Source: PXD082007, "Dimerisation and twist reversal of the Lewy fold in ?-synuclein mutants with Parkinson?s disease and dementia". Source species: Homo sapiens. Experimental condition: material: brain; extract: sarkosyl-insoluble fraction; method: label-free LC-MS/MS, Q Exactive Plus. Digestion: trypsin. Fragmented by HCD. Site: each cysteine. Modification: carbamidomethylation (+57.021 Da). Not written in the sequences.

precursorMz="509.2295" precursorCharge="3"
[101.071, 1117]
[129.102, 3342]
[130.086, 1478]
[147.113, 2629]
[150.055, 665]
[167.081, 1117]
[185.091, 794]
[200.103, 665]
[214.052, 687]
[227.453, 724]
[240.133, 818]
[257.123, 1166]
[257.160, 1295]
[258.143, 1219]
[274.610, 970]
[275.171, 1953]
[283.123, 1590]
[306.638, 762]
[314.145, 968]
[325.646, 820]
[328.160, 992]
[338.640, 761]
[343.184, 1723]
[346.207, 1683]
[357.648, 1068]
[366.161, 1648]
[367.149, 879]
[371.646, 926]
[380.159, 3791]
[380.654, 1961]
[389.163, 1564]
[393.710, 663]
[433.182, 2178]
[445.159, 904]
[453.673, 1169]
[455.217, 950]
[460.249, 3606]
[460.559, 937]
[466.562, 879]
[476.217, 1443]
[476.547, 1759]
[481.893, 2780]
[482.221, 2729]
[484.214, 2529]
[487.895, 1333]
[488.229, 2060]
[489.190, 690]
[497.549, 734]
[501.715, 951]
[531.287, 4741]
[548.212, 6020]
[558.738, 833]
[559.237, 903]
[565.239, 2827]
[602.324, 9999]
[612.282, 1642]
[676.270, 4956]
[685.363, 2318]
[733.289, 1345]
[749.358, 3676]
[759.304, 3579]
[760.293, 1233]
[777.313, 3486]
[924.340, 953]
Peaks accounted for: 147.113 [y_1]; 275.171 [y_2]; 346.207 [y_3]; 460.249 [y_4]; 531.287 [y_5]; 602.324 [y_6]; 749.358 [y_7]; 433.182 [b_3]; 548.212 [b_4]; 274.610 [b_4^2]; 676.270 [b_5]; 338.640 [b_5^2]; 777.313 [b_6]; 389.163 [b_6^2]; 129.102 [y_1-H2O]; 130.086 [y_1-NH3]; 257.160 [y_2-H2O]; 258.143 [y_2-NH3]; 685.363 [y_7-CH4SO]; 484.214 [b_4-CH4SO]; 759.304 [b_6-H2O]; 760.293 [b_6-NH3]; 380.159 [b_6-H2O^2]; 380.654 [b_6-NH3^2]; 453.673 [b_7-H2O^2]; 489.190 [b_8-H2O^2]; 487.895 [parent-CH4SO^3]; 200.103 [internal AQ]; 257.123 [internal AAN]; 314.145 [internal NAQ]; 328.160 [internal AANA]; 101.071 [imm Q]; 488.229 [parent-CH4SO^3 13C]
Best match: REM[Oxidation]DQTM[Oxidation]AANAQK
Conf.: 99%
Runners-up: nothing close
Modifications: oxidation on M3 and oxidation on M7 | Chemical formula: C58H100N20O24S2 | Monoisotopic mass: 1524.6661 Da | Error: +0.4 ppm | Matched intensity: 68% | Protein: UMP-CMP kinase (CMPK1, P30085) | Location: 74-86 | Species: Homo sapiens | Residues whose order the peaks leave open: R1-M3